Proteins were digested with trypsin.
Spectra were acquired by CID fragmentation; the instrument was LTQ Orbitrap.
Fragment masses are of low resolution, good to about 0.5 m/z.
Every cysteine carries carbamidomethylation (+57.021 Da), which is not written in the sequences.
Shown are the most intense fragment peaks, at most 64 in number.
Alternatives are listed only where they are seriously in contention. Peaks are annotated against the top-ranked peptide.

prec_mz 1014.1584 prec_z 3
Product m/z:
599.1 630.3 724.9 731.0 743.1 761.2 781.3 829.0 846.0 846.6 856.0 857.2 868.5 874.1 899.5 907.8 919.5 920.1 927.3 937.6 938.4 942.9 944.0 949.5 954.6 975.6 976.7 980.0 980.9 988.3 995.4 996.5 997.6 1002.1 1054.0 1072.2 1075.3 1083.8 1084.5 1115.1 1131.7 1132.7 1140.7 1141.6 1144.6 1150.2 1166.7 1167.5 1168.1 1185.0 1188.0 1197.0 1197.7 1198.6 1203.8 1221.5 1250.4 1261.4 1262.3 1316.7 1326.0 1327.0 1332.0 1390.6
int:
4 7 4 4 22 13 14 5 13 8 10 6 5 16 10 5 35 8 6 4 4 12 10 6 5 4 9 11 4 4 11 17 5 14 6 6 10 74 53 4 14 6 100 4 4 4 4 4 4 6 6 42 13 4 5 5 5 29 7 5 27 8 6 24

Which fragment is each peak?
731.0: y13++, 761.2: b6, 781.3: y14++, 846.0: y15++, 919.5: y16++, 1084.5: y19++, 1131.7: y20-H2O++, 1140.7: y20++, 1197.0: y21++, 1221.5: b21++, 1261.4: y22++, 1326.0: y23++, 1390.6: y24++

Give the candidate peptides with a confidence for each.
  EMEEELLDTLFETACSTALEENPKLK	99%

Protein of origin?
Trigger factor (tig, B2UQZ3), residues 61 to 86.

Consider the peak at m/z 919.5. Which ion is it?
m/z 919.5 is due to y16++, that is, the last 16 residues (FETACSTALEENPKLK), charge 2+.